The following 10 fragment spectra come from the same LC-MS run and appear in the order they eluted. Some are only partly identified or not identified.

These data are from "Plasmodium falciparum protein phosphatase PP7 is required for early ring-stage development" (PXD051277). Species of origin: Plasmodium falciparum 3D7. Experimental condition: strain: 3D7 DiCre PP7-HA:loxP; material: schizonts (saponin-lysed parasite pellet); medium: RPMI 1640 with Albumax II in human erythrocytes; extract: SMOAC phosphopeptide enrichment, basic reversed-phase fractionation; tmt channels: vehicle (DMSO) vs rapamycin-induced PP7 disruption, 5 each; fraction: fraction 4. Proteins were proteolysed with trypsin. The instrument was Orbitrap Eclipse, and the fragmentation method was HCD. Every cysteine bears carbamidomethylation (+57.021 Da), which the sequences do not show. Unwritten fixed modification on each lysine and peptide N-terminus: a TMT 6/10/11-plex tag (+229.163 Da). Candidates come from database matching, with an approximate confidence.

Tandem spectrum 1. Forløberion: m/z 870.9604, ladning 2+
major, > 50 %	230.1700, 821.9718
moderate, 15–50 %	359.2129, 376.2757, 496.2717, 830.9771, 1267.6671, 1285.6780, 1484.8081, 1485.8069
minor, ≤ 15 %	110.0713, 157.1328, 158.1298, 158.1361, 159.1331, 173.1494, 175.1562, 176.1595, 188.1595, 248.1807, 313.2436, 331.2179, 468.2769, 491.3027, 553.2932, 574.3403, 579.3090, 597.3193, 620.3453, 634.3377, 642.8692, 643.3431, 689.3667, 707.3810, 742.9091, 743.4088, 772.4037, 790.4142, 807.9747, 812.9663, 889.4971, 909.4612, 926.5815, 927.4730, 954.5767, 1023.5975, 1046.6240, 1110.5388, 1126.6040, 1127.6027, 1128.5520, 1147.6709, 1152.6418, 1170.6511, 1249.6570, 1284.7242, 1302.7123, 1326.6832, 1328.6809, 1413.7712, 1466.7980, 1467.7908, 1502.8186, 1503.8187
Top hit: EHTKS(ph)EDK
Confidence: near certain
From protein: Ubiquitin-like domain-containing protein (PF3D7_0819600, Q8IB31)
Observed mass: 1739.906 Da
Residues the ladder does not order: none
Ions assigned: 230.17 intact tag; 821.97 precursor-H3PO4^2; 376.28 y(1); 359.21 b(1); 1267.67 b(7)-H3PO4; 496.27 b(2); 331.22 a(1); 689.37 y(4)-H3PO4; 642.87 y(7)-H3PO4^2; 468.28 a(2); 954.58 b(4); 597.32 b(3); 634.34 b(7)-H3PO4^2; 491.30 y(2); 1147.67 y(6)-H3PO4; 1284.72 y(7)-H3PO4; 1046.62 y(5)-H3PO4; 574.34 y(6)-H3PO4^2; 620.35 y(3); 1023.60 b(5)-H3PO4; 926.58 a(4); 110.07 immonium H; 579.31 b(3)-H2O; 1152.64 b(6)-H3PO4

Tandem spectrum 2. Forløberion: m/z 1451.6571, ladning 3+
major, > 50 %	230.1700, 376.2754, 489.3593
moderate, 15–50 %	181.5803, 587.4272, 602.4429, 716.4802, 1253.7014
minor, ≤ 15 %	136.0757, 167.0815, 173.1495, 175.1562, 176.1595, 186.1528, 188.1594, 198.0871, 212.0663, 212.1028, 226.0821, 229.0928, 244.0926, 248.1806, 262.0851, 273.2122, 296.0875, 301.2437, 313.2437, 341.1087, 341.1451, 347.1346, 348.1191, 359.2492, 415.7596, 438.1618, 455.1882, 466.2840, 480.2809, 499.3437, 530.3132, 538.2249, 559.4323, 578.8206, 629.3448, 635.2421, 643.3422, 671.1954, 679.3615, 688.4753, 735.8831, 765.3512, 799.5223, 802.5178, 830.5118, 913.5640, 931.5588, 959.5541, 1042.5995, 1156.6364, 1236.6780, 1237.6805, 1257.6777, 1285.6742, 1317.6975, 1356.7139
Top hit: KENEM(ox)NEANNNEDNYS(ph)DENNIPNENM(ox)NIIK
Confidence: likely
Also possible: KENEM(ox)NEANNNEDNY(ph)SDENNIPNENM(ox)NIIK (long shot)
Too few site-determining ions to place the modification firmly.
From protein: Uncharacterized protein (PF3D7_1366300, A0A5K1K933)
Observed mass: 4351.949 Da
Ions assigned under the best match: 230.17 intact tag; 376.28 y(1); 489.36 y(2); 1253.70 y(9)-CH4SO; 587.43 b(1); 602.44 y(3); 1156.64 b(6)-CH4SO; 959.55 b(4); 931.56 a(4); 341.15 PNE internal; 830.51 b(3); 799.52 y(5)-CH4SO; 559.43 a(1); 913.56 y(6)-CH4SO; 455.19 PNEN internal; 1285.67 b(7)-CH4SO; 136.08 immonium Y; 480.28 b(4)^2; 688.48 a(2); 415.76 b(3)^2; 1317.70 y(9); 802.52 a(3); 359.25 y(1)-NH3; 1356.71 b(8)-CH4SO

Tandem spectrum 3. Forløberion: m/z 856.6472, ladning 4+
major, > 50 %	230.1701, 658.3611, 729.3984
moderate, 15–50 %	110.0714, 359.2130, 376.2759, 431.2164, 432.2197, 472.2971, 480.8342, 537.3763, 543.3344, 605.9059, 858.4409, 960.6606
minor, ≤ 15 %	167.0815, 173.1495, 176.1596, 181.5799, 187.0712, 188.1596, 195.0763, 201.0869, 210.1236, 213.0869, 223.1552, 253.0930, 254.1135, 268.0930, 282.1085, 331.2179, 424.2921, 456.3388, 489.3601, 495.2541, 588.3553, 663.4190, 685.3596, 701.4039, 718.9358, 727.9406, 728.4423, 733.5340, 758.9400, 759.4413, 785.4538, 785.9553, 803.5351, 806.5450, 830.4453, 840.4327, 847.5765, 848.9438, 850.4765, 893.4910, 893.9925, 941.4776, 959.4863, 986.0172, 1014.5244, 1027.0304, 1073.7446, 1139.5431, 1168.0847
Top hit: ELADAETTDT(ph)S(ph)DSEDEDHIINKK
Confidence: long shot
Also possible: ELADAETT(ph)DTS(ph)DSEDEDHIINKK (long shot); ELADAETT(ph)DT(ph)SDSEDEDHIINKK (long shot); ELADAETTDTS(ph)DS(ph)EDEDHIINKK (long shot)
Too few site-determining ions to place the modification firmly.
From protein: Sporozoite and liver stage tryptophan-rich protein, putative (PF3D7_0830500, Q8IBD1)
Observed mass: 3422.560 Da
Ions assigned under the best match: 658.36 b(4); 230.17 intact tag; 729.40 b(5); 858.44 b(6); 376.28 y(1); 480.83 y(4)^2; 605.91 y(6)^2; 359.21 b(1); 110.07 immonium H; 472.30 b(2); 543.33 b(3); 960.66 y(4); 537.38 y(5)^2; 847.58 y(3); 830.45 a(6); 893.99 y(11)^2 isotope; 785.96 y(9)^2 isotope; 728.44 y(8)^2 isotope; 727.94 y(8)^2; 424.29 y(3)^2; 893.49 y(11)^2; 187.07 AD internal; 331.22 a(1); 663.42 y(7)^2; 1073.74 y(5); 785.45 y(9)^2; 941.48 b(7)-H2O; 253.09 DH internal; 840.43 b(6)-H2O; 718.94 y(8)-H2O^2; 733.53 y(2); 201.09 AE internal; 959.49 b(7); 701.40 a(5)

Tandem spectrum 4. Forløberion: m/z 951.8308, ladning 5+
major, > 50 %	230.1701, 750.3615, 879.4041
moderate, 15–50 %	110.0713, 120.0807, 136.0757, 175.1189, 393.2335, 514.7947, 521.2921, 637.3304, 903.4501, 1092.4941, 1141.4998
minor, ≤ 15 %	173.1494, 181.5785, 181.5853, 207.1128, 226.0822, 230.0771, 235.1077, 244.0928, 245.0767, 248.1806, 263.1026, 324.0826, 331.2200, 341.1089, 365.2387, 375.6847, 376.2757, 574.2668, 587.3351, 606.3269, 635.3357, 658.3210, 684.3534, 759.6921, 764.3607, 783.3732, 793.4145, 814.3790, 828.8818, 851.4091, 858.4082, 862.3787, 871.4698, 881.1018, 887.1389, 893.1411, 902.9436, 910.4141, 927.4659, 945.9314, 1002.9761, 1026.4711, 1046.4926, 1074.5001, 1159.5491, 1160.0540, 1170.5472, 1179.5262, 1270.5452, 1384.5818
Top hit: YQNDEFDENVS(ph)HKNDAVGSIAYEM(ox)EQNEINEQERR
Confidence: toss-up
Also possible: YQNDEFDENVSHKNDAVGS(ph)IAYEM(ox)EQNEINEQERR (long shot)
Too few site-determining ions to place the modification firmly.
From protein: Zinc finger protein, putative (PF3D7_0308100, O77322)
Observed mass: 4754.118 Da
Ions assigned under the best match: 230.17 intact tag; 750.36 b(4); 879.40 b(5); 120.08 immonium F; 1141.50 b(7); 175.12 y(1); 393.23 b(1); 521.29 b(2); 110.07 immonium H; 136.08 immonium Y; 635.34 b(3); 814.38 y(6)-NH3; 245.08 DE internal; 331.22 y(2); 1270.55 b(8); 851.41 a(5); 1026.47 b(6); 235.11 AY internal; 1384.58 b(9); 587.34 KND internal; 263.10 FD internal; 927.47 y(7)-NH3; 226.08 EN-H2O internal; 365.24 a(1); 244.09 EN internal; 658.32 y(10)^2; 207.11 AY-CO internal; 862.38 b(5)-NH3; 1170.55 y(9)-NH3; 230.08 ND internal

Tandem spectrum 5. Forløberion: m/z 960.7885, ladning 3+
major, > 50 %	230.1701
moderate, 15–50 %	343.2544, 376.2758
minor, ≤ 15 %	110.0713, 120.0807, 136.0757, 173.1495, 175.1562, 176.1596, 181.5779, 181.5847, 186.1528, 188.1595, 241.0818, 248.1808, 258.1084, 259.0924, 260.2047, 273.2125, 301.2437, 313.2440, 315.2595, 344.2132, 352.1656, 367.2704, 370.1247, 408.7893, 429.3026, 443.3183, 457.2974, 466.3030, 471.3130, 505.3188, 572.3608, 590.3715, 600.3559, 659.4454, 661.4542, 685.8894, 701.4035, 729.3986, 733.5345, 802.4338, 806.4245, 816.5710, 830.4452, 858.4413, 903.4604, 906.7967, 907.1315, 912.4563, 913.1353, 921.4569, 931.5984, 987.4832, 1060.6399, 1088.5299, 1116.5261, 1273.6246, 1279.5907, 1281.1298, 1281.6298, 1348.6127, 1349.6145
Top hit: LQEEEEEYS(ph)FYEDM(ox)KK
Confidence: toss-up
Also possible: LQEEEEEYSFY(ph)EDM(ox)KK (toss-up)
Too few site-determining ions to place the modification firmly.
From protein: TFIIS central domain-containing protein, putative (PF3D7_1127800, Q8II85)
Observed mass: 2879.344 Da
Ions assigned under the best match: 230.17 intact tag; 376.28 y(1); 343.25 b(1); 987.48 b(6); 471.31 b(2); 1116.53 b(7); 315.26 a(1); 729.40 b(4); 600.36 b(3); 858.44 b(5); 136.08 immonium Y; 816.57 y(3)-CH4SO; 572.36 a(3); 701.40 a(4); 1088.53 a(7); 367.27 y(2)^2; 830.45 a(5); 120.08 immonium F; 1349.61 b(9)-H3PO4 isotope; 931.60 y(4)-CH4SO; 443.32 a(2); 1060.64 y(5)-CH4SO; 1348.61 b(9)-H3PO4; 733.53 y(2); 1279.59 b(8)

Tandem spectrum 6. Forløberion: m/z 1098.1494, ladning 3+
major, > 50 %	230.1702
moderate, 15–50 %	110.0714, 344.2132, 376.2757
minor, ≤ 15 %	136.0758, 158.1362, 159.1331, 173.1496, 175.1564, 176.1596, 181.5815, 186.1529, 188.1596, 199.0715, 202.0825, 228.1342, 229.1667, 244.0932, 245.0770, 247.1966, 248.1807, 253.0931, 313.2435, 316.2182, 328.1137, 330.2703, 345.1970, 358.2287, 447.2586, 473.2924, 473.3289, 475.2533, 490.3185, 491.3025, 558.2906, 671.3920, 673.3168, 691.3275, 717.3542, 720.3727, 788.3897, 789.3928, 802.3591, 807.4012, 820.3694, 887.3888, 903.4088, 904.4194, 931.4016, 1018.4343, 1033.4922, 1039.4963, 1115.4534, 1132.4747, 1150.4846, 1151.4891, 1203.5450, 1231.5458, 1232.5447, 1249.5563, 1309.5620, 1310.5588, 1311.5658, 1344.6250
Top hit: NMTDEESNVIS(ph)MSEGKDS(ph)NDDK
Confidence: long shot
Also possible: NMTDEESNVIS(ph)MS(ph)EGKDSNDDK (long shot); NMTDEESNVISMS(ph)EGKDS(ph)NDDK (long shot); NMTDEES(ph)NVISMSEGKDS(ph)NDDK (long shot)
Too few site-determining ions to place the modification firmly.
Observed mass: 3291.426 Da
Ions assigned under the best match: 230.17 intact tag; 376.28 y(1); 344.21 b(1); 491.30 y(2); 673.32 b(4)-H2O; 558.29 b(3)-H2O; 316.22 a(1); 475.25 b(2); 447.26 a(2); 1132.47 b(8)-H2O; 691.33 b(4); 802.36 b(5)-H2O; 789.39 y(5)-H3PO4; 904.42 y(6)-H3PO4; 1151.49 b(8) isotope; 931.40 b(6)-H2O; 1232.54 b(9)-H2O isotope; 1150.48 b(8); 820.37 b(5); 1018.43 b(7)-H2O; 473.29 y(2)-H2O; 1231.55 b(9)-H2O; 720.37 y(4); 1344.63 b(10)-H2O; 1249.56 b(9)

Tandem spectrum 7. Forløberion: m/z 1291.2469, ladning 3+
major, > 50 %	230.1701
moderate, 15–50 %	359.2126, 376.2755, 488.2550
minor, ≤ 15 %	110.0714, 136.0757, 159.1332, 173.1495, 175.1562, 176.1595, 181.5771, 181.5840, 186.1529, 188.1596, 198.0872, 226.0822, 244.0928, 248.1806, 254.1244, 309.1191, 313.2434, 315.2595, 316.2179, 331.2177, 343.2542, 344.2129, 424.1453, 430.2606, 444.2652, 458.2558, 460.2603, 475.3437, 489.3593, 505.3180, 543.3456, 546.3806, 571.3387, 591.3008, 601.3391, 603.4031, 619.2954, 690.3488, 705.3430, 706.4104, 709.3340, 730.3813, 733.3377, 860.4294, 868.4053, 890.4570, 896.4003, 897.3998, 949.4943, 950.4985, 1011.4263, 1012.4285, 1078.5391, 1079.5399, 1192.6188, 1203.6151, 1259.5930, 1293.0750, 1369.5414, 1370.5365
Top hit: EEMNYDENDNRYILLES(ph)QDIENECGLK
Confidence: toss-up
Also possible: EEMNYDENDNRY(ph)ILLESQDIENECGLK (toss-up)
Too few site-determining ions to place the modification firmly.
From protein: Uncharacterized protein (PF3D7_1308000, C0H5A5)
Observed mass: 3870.719 Da
Ions assigned under the best match: 230.17 intact tag; 376.28 y(1); 359.21 b(1); 488.26 b(2); 331.22 a(1); 1012.43 b(6) isotope; 460.26 a(2); 733.34 b(4); 1011.43 b(6); 619.30 b(3); 136.08 immonium Y; 489.36 y(2); 546.38 y(3); 706.41 y(4); 868.41 a(5); 1370.54 b(9) isotope; 950.50 y(6) isotope; 1079.54 y(7) isotope; 1369.54 b(9); 949.49 y(6); 897.40 b(5) isotope; 591.30 a(3); 1078.54 y(7); 705.34 a(4); 896.40 b(5)

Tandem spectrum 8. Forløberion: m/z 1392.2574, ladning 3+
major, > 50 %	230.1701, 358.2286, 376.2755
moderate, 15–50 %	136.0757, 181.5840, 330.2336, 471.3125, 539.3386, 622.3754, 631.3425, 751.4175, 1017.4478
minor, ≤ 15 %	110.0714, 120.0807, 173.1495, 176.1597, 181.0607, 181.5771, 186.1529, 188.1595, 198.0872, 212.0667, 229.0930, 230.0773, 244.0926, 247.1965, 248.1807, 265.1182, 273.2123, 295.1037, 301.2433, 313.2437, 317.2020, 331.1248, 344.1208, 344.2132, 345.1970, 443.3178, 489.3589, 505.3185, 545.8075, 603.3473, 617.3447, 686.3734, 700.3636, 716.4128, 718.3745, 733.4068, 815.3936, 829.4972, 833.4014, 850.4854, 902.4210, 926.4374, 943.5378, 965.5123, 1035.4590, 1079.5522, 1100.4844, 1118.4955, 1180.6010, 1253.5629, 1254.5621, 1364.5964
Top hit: QICSDSDT(ph)YTYNNM(ox)NNNDVENITNDVEM(ox)YK
Confidence: long shot
Also possible: QICSDSDTY(ph)TYNNM(ox)NNNDVENITNDVEM(ox)YK (long shot); QICSDSDTYTY(ph)NNM(ox)NNNDVENITNDVEM(ox)YK (long shot); QICSDSDTYT(ph)YNNM(ox)NNNDVENITNDVEM(ox)YK (long shot)
Too few site-determining ions to place the modification firmly.
Observed mass: 4173.750 Da
Ions assigned under the best match: 230.17 intact tag; 358.23 b(1); 376.28 y(1); 471.31 b(2); 622.38 y(3)-CH4SO; 539.34 y(2); 1017.45 b(7)-H2O; 330.23 a(1); 136.08 immonium Y; 751.42 y(4)-CH4SO; 631.34 b(3); 1180.60 y(8)-CH4SO; 833.40 b(5); 850.49 y(5)-CH4SO; 443.32 a(2); 965.51 y(6)-CH4SO; 229.09 NN internal; 1079.55 y(7)-CH4SO; 603.35 a(3); 331.12 TND internal; 244.09 EN internal; 230.08 ND internal; 686.37 y(3); 902.42 b(6)-H2O; 815.39 b(5)-H2O; 1035.46 b(7); 265.12 YT internal; 718.37 b(4); 700.36 b(4)-H2O; 1118.50 b(8)-H3PO4; 344.12 NND internal

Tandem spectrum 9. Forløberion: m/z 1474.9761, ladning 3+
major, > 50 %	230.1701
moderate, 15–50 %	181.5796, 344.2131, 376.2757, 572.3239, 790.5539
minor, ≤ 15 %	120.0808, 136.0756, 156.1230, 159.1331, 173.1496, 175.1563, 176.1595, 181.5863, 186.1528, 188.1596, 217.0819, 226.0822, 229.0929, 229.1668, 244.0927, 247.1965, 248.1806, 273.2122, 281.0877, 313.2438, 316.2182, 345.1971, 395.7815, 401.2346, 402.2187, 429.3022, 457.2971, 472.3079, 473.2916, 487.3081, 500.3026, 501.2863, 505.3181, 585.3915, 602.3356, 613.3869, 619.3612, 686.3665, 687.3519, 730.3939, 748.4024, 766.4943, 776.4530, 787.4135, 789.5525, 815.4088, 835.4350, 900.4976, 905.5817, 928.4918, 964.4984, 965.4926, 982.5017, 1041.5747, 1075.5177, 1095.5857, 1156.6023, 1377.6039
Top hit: NIDNELIDDRYNESNNNCS(ph)ETS(ph)NNLLFSENEK
Confidence: long shot
Also possible: NIDNELIDDRYNES(ph)NNNCSETS(ph)NNLLFSENEK (long shot); NIDNELIDDRY(ph)NESNNNCSETS(ph)NNLLFSENEK (long shot); NIDNELIDDRYNES(ph)NNNCS(ph)ETSNNLLFSENEK (long shot)
Too few site-determining ions to place the modification firmly.
Observed mass: 4421.906 Da
Ions assigned under the best match: 230.17 intact tag; 344.21 b(1); 376.28 y(1); 572.32 b(3); 815.41 b(5); 316.22 a(1); 619.36 y(3); 429.30 a(2); 457.30 b(2); 982.50 y(6); 835.44 y(5); 505.32 y(2); 928.49 b(6); 686.37 b(4); 787.41 a(5); 1156.60 b(8); 1095.59 y(7); 1041.57 b(7); 748.40 y(4); 487.31 y(2)-H2O; 244.09 NE internal; 136.08 immonium Y; 900.50 a(6); 229.09 NN internal; 226.08 NE-H2O internal; 217.08 ES internal; 730.39 y(4)-H2O; 602.34 y(3)-NH3; 964.50 y(6)-H2O; 120.08 immonium F

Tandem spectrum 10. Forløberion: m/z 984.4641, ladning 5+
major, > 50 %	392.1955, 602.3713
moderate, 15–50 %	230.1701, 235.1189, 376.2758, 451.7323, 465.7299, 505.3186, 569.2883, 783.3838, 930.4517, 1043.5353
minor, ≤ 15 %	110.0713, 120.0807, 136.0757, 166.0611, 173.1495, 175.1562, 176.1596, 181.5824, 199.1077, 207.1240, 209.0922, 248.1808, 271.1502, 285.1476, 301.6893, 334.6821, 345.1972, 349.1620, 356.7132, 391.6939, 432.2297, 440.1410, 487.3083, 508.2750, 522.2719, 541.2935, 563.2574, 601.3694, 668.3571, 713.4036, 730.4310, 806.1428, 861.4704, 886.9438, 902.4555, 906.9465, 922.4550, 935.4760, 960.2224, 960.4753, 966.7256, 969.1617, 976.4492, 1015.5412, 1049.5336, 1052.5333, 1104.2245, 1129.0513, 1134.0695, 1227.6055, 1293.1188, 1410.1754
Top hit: DSHVDFIPHNVDANLDKRDEQIEYIS(ph)ES(ph)GDMQPEK
Confidence: toss-up
Also possible: DSHVDFIPHNVDANLDKRDEQIEY(ph)ISES(ph)GDMQPEK (long shot); DSHVDFIPHNVDANLDKRDEQIEY(ph)IS(ph)ESGDMQPEK (long shot)
Too few site-determining ions to place the modification firmly.
From protein: Uncharacterized protein (PF3D7_1237900, Q8I544)
Observed mass: 4917.284 Da
Ions assigned under the best match: 602.37 y(3); 392.20 b(5)^2; 376.28 y(1); 230.17 intact tag; 783.38 b(5); 930.45 b(6); 465.73 b(6)^2; 505.32 y(2); 1043.54 b(7); 569.29 b(3); 235.12 PH internal; 301.69 y(3)^2; 713.40 y(4)-NH3; 110.07 immonium H; 345.20 b(1); 285.15 b(3)^2; 668.36 b(4); 356.71 y(4)-H2O^2; 1015.54 a(7); 432.23 b(2); 902.46 a(6); 207.12 PH-CO internal; 487.31 y(2)-H2O; 541.29 a(3); 730.43 y(4); 120.08 immonium F; 349.16 PHN internal; 136.08 immonium Y; 861.47 y(5); 334.68 b(4)^2; 522.27 b(7)^2; 1049.53 b(23)^3; 563.26 PHNVD internal